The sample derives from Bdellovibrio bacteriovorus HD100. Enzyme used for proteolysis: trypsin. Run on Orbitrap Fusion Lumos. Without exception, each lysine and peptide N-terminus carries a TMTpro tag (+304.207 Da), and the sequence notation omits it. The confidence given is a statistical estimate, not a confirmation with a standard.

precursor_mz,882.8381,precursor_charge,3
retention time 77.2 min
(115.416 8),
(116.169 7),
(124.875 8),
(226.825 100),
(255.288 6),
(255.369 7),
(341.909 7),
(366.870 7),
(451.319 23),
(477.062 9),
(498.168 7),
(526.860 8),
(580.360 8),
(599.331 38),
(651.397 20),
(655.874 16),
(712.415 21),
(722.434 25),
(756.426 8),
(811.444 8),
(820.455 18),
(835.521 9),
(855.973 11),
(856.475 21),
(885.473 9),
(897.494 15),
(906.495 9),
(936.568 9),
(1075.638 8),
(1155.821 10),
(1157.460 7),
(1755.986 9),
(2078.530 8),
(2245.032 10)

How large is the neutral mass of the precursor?
A neutral mass of 2645.492 Da follows from (m/z − 1.00728) × 3.

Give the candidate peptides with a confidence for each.
1. KDTEDIISEATLAAEK | 99%

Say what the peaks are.
mz,ion
451.32,y1
580.36,y2
599.33,b5^2
651.40,y3
655.87,b6^2
712.42,b7^2
722.43,y4
811.44,b9-18^2
820.46,b9^2
835.52,y5
855.97,b10^2
856.48,b10^2 M+1
897.49,b11-18^2
906.50,b11^2
936.57,y6

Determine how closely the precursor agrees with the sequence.
The calculated m/z is 882.8388, so the error is -0.8 ppm.

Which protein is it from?
Large Ala/Glu-rich protein (Bd1169, Q6MNR9), residues 243 to 258.

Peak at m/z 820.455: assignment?
The ion at m/z 820.455 is b9^2, corresponding to the first 9 residues (KDTEDIISE), charge 2+.